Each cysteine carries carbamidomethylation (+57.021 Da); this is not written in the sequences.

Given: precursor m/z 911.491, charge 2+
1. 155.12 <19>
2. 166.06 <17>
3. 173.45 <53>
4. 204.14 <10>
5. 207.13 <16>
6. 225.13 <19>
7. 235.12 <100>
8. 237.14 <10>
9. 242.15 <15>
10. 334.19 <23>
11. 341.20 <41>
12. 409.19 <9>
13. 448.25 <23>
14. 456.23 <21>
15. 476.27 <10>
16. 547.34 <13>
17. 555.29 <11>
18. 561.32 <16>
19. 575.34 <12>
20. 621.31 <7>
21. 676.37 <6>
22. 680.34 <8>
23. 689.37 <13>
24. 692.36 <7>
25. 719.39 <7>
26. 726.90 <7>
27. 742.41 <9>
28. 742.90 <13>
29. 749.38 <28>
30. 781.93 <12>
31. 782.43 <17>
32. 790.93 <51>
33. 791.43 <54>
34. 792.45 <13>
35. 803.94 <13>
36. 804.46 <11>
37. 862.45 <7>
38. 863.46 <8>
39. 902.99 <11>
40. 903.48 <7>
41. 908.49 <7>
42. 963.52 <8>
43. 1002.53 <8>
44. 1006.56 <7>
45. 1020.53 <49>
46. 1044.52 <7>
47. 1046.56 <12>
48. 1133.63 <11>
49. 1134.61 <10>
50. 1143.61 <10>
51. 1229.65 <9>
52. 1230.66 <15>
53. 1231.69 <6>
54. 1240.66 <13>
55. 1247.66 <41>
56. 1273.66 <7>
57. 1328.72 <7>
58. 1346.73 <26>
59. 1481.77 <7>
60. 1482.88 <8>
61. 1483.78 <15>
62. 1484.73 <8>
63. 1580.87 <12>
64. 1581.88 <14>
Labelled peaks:
y2 204.14
y3 341.20
y4 456.23
y5 555.29
y6 692.36
y7 749.38
y8 862.45
y9 963.52
y10 1020.53
y11 1133.63
y12 1247.66
y13 1346.73
y14 1483.78
y14++ 742.41
y15 1580.87
y15++ 790.93
b2 242.15
b4 476.27
b5 575.34
b6 689.37
b14 1481.77
y10-H2O 1002.53
y12-H2O 1229.65
y13-H2O 1328.72
y15-H2O++ 781.93
y15-NH3++ 782.43
b2-NH3 225.13
a5 547.34
precursor-NH3++ 902.99
PHV internal 334.19
GHVD internal 409.19
PHVNI internal 561.32
y15++ isotope 791.43
y15 isotope 1581.88
Best candidate: [+26.0157]-SKPHVNIGTIGHVDHGK, fair, 80%
Measured neutral mass: 1820.967 Da

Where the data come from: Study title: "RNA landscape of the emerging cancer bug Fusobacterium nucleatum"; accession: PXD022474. The sample material stems from Fusobacterium nucleatum subsp. nucleatum ATCC 23726. Proteins alkylated, acetone precipitated and trypsin digested; peptides desalted and analysed by nano LC-MS/MS on an Orbitrap Fusion with PicoView ion source. Experimental condition: strain: ATCC 23726. Protease for the digest: trypsin. Instrument used: Orbitrap Fusion. Fragmentation used: HCD.